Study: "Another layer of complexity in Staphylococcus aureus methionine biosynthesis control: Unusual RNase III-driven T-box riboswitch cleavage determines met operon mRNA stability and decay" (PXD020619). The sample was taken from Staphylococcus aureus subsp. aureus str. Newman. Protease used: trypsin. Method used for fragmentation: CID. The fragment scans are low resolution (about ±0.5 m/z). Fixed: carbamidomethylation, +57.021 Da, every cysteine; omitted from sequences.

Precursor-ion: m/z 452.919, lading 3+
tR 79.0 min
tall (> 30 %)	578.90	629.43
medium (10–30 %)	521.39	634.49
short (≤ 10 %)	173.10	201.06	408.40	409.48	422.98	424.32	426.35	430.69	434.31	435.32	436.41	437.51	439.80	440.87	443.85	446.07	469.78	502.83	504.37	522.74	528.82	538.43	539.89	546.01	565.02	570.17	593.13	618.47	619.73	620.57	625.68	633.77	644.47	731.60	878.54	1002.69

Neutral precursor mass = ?
Subtract 1.00728 from the m/z and multiply the result by 3: 1355.735 Da.

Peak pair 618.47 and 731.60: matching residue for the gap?
Spacing 113.13 -> leucine or isoleucine (L/I), residue mass 113.08.

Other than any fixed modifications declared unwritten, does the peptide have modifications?
Yes, list a heavy SILAC label on K11.

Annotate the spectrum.
* 618.47 = y5
* 731.60 = y6
* 439.80 = y7 2+
* 521.39 = y8 2+
* 578.90 = y9 2+
* 629.43 = y10 2+
* 201.06 = b2
* 620.57 = y10-H2O 2+
* 173.10 = a2

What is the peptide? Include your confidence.
  VTDYFINHIVK[Label:13C(6)15N(2)] [99%]

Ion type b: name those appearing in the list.
b2.

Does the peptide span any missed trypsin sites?
No, none.

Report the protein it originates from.
Pyridoxal 5'-phosphate synthase subunit PdxT (pdxT, A6QEH2), residues 174 to 184.

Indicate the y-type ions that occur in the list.
y5, y6, y7, y8, y9 and y10.